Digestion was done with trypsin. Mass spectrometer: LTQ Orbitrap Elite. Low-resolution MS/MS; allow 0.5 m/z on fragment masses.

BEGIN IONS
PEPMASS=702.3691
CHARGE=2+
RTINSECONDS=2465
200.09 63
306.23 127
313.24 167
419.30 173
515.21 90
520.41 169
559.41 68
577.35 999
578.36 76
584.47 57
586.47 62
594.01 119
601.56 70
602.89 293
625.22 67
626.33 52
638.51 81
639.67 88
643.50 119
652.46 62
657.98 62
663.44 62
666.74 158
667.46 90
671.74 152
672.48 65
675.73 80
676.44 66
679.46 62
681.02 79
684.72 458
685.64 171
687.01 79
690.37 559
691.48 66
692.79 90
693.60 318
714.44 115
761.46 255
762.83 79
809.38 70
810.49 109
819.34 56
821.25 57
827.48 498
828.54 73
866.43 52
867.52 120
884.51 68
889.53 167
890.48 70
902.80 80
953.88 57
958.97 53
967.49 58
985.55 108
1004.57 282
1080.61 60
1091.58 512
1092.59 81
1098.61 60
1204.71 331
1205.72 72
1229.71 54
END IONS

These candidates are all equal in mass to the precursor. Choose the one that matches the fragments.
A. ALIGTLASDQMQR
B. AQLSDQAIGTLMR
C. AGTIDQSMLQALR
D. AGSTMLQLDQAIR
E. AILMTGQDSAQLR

Option B: AQLSDQAIGTLMR. Series b and y, matched ions: 2 for A, 22 for B, 4 for C, 3 for D and 2 for E.

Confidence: 0.99
Assignments: 306.23 y2, 419.30 y3, 520.41 y4, 577.35 y5, 690.37 y6, 761.46 y7, 889.53 y8, 1004.57 y9, 1091.58 y10, 1204.71 y11, 602.89 y11²⁺, 200.09 b2, 313.24 b3, 515.21 b5, 714.44 b7, 827.48 b8, 884.51 b9, 985.55 b10, 1098.61 b11, 1229.71 b12, 559.41 y5-H2O, 672.48 y6-H2O, 594.01 y11-H2O²⁺, 809.38 b8-H2O, 810.49 b8-NH3, 866.43 b9-H2O, 867.52 b9-NH3, 967.49 b10-H2O, 1080.61 b11-H2O, 693.60 precursor-H2O²⁺, 578.36 y5 M+1, 691.48 y6 M+1, 828.54 b8 M+1, 890.48 y8 M+1, 1092.59 y10 M+1, 1205.72 y11 M+1